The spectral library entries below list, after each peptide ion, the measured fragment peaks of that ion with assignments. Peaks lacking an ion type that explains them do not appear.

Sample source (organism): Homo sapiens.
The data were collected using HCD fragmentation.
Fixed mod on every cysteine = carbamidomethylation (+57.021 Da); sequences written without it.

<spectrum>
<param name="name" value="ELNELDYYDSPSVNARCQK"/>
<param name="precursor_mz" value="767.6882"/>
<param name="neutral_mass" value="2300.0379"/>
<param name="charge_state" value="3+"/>
<moz>102.055 129.102 130.086 136.076 147.112 201.124 215.139 225.124 226.082 229.118 243.133 244.093 339.166 357.177 358.161 468.211 530.273 573.787 631.302 712.834 776.385 794.366 843.361 851.878 908.422 1029.971 1059.542 1146.557</moz>
<rel_int>16 20 14 33 21 23 72 23 19 31 25 74 53 24 15 28 33 71 26 63 21 76 17 100 61 25 37 18</rel_int>
<label>"a1" "y1-H2O" "y1-NH3" "imm(Y)" "y1" "internal LD-CO" "a2" "b2-H2O" "internal NE-H2O" "internal LD" "b2" "internal NE" "b3-H2O" "b3" "internal ELD" "b4-H2O" "y9²⁺" "y10²⁺" "y11²⁺" "y12²⁺" "y6" "y13²⁺" "y14-NH3²⁺" "y14²⁺" "y15²⁺" "y17²⁺" "y9" "y10"</label>
</spectrum>
Conf.: 0.99